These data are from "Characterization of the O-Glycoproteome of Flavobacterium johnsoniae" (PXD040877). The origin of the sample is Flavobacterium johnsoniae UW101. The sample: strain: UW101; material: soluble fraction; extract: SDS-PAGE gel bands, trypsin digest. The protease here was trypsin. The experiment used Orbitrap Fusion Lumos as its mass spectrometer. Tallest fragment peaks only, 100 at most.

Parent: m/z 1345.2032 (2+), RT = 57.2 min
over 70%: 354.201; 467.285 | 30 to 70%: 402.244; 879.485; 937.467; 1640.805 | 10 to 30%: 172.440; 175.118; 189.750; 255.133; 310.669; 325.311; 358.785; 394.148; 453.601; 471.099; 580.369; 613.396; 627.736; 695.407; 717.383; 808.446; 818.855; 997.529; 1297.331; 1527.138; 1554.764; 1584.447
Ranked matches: {"[+26.0157]-IDVLINNAAVSGFGLLEGYSIDQVR": "40%"}
Precursor neutral mass: 2688.392 Da
Marked peaks:
- y1, 175.118
- b2, 255.133
- b3, 354.201
- y3, 402.244
- b4, 467.285
- b5, 580.369
- y6, 717.383
- b7, 808.446
- b8, 879.485
- y8, 937.467
- y15, 1640.805